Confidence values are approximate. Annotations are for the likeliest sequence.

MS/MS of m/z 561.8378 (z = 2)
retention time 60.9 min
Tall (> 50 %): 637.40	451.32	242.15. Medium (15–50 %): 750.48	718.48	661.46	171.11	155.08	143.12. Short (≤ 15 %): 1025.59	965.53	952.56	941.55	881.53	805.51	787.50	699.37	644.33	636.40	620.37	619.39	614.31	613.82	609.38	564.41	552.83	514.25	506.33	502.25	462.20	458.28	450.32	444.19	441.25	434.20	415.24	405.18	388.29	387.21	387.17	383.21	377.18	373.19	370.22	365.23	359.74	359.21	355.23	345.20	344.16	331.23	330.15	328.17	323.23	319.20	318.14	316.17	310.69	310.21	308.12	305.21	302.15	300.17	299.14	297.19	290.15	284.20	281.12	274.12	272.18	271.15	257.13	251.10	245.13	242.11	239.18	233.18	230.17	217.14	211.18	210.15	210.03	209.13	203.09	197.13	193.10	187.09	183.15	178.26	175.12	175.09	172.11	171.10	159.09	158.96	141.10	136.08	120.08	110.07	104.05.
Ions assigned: 637.40 is y2; 451.32 is y1; 242.15 is b3; 171.11 is b2; 750.48 is y3; 143.12 is a2; 203.09 is int AM; 373.19 is b4; 316.17 is int AML; 175.09 is int AM-CO; 217.14 is int ML-CO; 345.20 is a4; 881.53 is y4; 305.21 is cleaved tag; 952.56 is y5; 159.09 is W immonium; 302.15 is int VAM; 620.37 is y2-NH3; 104.05 is M immonium; 300.17 is int LW; 245.13 is int ML; 272.18 is int LW-CO; 619.39 is y2-H2O; 415.24 is int VAML; 502.25 is int AMLW
Peptide: AVAMLWK(+304.21)
ID confidence: fairly confident
Mods: a TMTpro tag on K7; Chemical formula: C47[13C]7H88N10[15N]2O11S; Monoisotopic mass: 1121.6592 Da; Precursor error: +1.7 ppm; Matched intensity: 62%; Cleavages seen: 5 of 6; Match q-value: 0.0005; Protein: Succinate dehydrogenase [ubiquinone] cytochrome b small subunit, mitochondrial (Sdhd, Q9CXV1); Species: Mus musculus

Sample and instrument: Taxonomy: Mus musculus. Experimental condition: material: heart. The proteins had been digested by trypsin. Instrument used: Orbitrap Fusion Lumos. Fragmentation used: HCD.